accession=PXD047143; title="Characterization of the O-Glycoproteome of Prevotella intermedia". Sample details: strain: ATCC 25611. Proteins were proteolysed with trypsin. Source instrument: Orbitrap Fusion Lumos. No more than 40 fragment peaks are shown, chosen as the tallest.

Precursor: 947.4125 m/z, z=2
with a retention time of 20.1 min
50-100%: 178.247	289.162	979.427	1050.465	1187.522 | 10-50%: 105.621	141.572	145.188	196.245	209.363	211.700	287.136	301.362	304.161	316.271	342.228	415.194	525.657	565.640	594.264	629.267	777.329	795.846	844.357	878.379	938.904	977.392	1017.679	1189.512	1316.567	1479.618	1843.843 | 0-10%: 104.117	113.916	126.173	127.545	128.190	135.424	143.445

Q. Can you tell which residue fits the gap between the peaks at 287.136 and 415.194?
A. Observed difference: 128.058. Matching residue: glutamine (Q). Residue mass: 128.059.

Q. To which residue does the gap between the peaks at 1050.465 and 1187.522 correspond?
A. The separation is 137.057, consistent with histidine (H) at residue mass 137.059.

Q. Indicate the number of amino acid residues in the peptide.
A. 16 residues long.

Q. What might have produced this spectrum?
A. TGQQYEHATTMNQDNR
Chance of being right: 0.99
Lower-ranked matches: nothing close

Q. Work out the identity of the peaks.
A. {"289.162": "y2", "777.329": "y6", "878.379": "y7", "979.427": "y8", "1050.465": "y9", "1187.522": "y10", "594.264": "y10^2+", "1316.567": "y11", "1479.618": "y12", "287.136": "b3", "415.194": "b4", "844.357": "b7", "629.267": "y5-NH3", "938.904": "parent-NH3^2+"}

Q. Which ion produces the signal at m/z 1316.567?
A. m/z 1316.567 is due to y11, that is, the last 11 residues (EHATTMNQDNR), charge 1+.

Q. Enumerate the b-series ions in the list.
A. b3, b4 and b7.